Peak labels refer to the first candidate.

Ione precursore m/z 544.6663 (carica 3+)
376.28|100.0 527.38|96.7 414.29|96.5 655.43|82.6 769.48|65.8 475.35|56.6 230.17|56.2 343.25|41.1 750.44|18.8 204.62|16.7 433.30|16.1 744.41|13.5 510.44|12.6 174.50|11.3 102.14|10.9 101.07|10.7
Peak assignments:
376.28  y1 +K(tmt)
475.35  y2 +V
750.44  y5 +GSM
343.25  b1 +(tmt)-L
414.29  b2 +A
527.38  b3 +L
655.43  b4 +Q
769.48  b5 +N
101.07  immonium Q
230.17  intact tag
Best hit: (tmt)-LALQNIGSMVK(tmt)
Probability: 99%
Chemical formula: C67[13C]8H132N16[15N]2O19S
Monoisotopic mass: 1630.9846 Da
Error: -4.6 ppm
Matched intensity: 88%
Cleavages seen: 8 of 10
Measured neutral mass: 1630.977 Da
Order not shown by the fragments: G7-M9

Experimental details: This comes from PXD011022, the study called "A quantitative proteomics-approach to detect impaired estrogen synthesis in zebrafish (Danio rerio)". The sample derives from Danio rerio. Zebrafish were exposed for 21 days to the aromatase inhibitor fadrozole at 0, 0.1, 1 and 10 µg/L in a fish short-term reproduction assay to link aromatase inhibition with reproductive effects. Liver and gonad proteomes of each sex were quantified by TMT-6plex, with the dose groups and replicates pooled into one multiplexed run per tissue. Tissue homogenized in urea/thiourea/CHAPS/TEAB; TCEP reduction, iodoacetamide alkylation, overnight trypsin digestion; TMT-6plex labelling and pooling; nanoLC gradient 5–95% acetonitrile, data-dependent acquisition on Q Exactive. Conditions of this sample: material: liver; time: 21 days exposure. The protein sample was treated with trypsin for digestion. For these measurements the instrument was Q Exactive.